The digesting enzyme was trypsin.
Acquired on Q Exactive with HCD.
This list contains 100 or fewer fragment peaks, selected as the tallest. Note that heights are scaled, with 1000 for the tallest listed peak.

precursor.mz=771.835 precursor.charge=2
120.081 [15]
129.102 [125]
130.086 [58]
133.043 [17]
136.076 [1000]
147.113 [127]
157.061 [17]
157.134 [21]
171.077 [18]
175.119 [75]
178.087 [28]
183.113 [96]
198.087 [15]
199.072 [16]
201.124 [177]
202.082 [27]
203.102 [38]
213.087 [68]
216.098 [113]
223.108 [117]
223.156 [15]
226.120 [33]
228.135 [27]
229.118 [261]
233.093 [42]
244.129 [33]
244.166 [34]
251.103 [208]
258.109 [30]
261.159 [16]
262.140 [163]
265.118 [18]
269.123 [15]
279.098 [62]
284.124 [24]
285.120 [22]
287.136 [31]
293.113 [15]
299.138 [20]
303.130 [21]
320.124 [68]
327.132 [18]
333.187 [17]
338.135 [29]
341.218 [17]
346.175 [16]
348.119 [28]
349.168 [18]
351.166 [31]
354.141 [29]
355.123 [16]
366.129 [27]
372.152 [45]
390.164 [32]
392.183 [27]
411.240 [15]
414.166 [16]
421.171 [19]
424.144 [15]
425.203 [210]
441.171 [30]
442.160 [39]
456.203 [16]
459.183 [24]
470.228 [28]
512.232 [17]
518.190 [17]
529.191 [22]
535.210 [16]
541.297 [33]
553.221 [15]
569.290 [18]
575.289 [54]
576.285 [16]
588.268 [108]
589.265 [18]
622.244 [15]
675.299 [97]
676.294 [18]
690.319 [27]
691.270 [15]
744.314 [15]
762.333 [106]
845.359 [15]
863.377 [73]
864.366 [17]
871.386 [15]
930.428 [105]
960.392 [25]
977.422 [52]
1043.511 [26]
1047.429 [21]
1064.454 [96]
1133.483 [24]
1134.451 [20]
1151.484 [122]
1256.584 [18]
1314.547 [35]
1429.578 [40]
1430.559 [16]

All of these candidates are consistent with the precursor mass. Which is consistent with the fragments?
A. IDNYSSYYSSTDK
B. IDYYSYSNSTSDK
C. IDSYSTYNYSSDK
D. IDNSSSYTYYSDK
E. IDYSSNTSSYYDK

Answer: E
Series b and y, matched ions: 6 for A, 8 for B, 8 for C, 8 for D and 14 for E.

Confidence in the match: confident, 99%
Labelled peaks:
y1-H2O 129.102
y1-NH3 130.086
immonium Y 136.076
y1 147.113
int(NT-H2O) 198.087
a2 201.124
int(SN) 202.082
int(NT) 216.098
int(YS-CO) 223.108
b2 229.118
int(YS-H2O) 233.093
y2-H2O 244.129
int(YS) 251.103
y2 262.140
int(DY) 279.098
int(SNT-H2O) 285.120
int(YY-CO) 299.138
int(SNT) 303.130
int(YSS-H2O) 320.124
int(YY) 327.132
int(YSS) 338.135
int(DYS-H2O) 348.119
int(DYS) 366.129
int(SSNT) 390.164
b3 392.183
int(SYY) 414.166
y3 425.203
int(YYD) 442.160
int(SYYD) 529.191
y4 588.268
y5 675.299
y6-H2O 744.314
y6 762.333
y7 863.377
y8-NH3 960.392
y8 977.422
y9-NH3 1047.429
y9 1064.454
y10-H2O 1133.483
y10-NH3 1134.451
y10 1151.484
y11 1314.547
y12 1429.578